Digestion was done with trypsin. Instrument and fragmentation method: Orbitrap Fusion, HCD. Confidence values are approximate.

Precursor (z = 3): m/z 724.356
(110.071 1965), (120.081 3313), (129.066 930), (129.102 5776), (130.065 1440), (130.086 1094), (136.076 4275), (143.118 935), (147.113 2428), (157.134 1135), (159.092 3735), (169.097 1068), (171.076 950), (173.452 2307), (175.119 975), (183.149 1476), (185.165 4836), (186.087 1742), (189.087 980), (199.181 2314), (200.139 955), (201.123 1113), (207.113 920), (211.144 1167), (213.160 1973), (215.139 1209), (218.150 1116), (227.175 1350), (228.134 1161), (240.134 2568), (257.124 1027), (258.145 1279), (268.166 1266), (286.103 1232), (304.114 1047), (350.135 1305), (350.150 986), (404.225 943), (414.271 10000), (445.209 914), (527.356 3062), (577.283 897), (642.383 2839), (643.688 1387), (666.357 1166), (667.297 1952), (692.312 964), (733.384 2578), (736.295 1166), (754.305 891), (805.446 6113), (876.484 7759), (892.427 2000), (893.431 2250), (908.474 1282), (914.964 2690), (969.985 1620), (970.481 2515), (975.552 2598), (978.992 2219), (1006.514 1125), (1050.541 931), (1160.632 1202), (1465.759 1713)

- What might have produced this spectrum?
  STDWTYWAGQVAYDIPAVK
P(correct): 0.90
Competing matches: STDWTYWAGQVAYDIPVAK (0.05)
Two adjacent residues could be the other way round.

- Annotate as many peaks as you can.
  147.113 is y1; 414.271 is y4; 527.356 is y5; 642.383 is y6; 805.446 is y7; 876.484 is y8; 975.552 is y9; 1160.632 is y11; 189.087 is b2; 304.114 is b3; 754.305 is b6; 129.102 is y1-18; 130.086 is y1-17; 171.076 is b2-18; 286.103 is b3-18; 736.295 is b6-18; 257.124 is internal AGQ; 268.166 is internal PAV; 350.135 is internal AYD; 136.076 is imm. Y; 159.092 is imm. W